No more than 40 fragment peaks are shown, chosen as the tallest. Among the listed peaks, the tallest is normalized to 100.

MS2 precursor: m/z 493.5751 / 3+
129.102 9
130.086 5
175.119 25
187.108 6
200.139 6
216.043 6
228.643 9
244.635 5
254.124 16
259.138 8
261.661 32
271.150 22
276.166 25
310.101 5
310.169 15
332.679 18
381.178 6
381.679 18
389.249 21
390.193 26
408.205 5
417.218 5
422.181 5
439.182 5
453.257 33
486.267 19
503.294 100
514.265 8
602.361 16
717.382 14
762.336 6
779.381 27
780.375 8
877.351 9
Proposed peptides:
* NRLS[Phospho]PNDVNITR - 0.99
Modifications: phosphorylation on S4
Molecular formula: C57H100N21O23P
Calculated mass: 1477.7039 Da
Share of listed intensity explained: 72%
Bonds covered: 7 of 11
Protein: SHSP domain-containing protein (hsp-43, B0M0L8)
Taxon: Caenorhabditis elegans
Neutral mass: 1477.703 Da
Residues the ladder does not order: N1-R2, L3-N6
Peak annotations: {"y1": 175.119, "b2-NH3": 254.124, "y2-NH3": 259.138, "b2": 271.150, "y2": 276.166, "b6-H3PO4 2+": 332.679, "y3": 389.249, "b7-H3PO4 2+": 390.193, "b7 2+": 439.182, "b4-H3PO4": 453.257, "y4-NH3": 486.267, "y4": 503.294, "y5": 602.361, "y6": 717.382, "b6": 762.336, "b7-H3PO4": 779.381, "b7": 877.351}

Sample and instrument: Sample: Caenorhabditis elegans. Sample conditions: material: whole animals, neuronal proteins labelled by TurboID; genotype: pan-neuronal pkc-1(A160E) gain of function; pan-neuronal TurboID; time: young adult; extract: streptavidin-enriched proteins, phosphopeptides. Cleavage enzyme: trypsin. These are HCD spectra acquired on Q Exactive HF.